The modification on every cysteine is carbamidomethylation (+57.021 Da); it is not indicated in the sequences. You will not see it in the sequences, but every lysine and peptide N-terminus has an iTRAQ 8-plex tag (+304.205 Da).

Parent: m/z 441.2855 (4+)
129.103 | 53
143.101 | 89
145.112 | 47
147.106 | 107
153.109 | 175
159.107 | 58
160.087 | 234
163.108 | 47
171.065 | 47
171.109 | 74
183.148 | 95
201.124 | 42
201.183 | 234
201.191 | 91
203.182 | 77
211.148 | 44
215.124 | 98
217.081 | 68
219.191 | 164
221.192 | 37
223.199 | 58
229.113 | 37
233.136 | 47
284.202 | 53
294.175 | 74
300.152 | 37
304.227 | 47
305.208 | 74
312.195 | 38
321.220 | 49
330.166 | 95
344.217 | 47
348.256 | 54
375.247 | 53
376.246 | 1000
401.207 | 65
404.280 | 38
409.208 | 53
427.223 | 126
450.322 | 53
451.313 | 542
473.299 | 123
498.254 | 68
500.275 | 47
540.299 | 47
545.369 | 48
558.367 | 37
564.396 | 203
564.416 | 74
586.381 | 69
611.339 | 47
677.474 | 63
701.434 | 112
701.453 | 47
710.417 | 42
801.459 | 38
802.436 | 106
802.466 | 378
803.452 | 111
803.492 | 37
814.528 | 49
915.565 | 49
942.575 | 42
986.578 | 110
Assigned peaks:
  451.31 y1
  564.40 y2
  677.47 y3
  376.25 b1
  473.30 b2
  586.38 b3
  802.47 b5
  986.58 b7
  348.26 a1
  300.15 internal-DIA
  540.30 internal-PITDI
  611.34 internal-PITDIA
  305.21 whole tag
Sequences that fit:
1. APITDIAVIIK (prob. 99%)
Molecular formula: C68[13C]14H144N18[15N]2O21; Calculated mass: 1761.1225 Da; Precursor mass error: -5.5 ppm; Species: Mus musculus; Observed mass: 1761.113 Da; Order not shown by the fragments: T4-D5, I6-A7

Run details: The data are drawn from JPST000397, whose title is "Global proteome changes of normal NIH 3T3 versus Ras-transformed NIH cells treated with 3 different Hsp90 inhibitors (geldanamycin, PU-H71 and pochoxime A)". Material from Mus musculus was analysed. Experimental condition: material: cultured fibroblast cells; time: 24 h treatment; medium: DMEM with 10% fetal bovine serum; mixed in run: normal NIH-3T3 and Ras-transformed NIH-3T3 cells treated with vehicle (DMSO), geldanamycin, PU-H71 or pochoxime A. Proteolytic enzyme: trypsin. Acquired on TripleTOF 5600.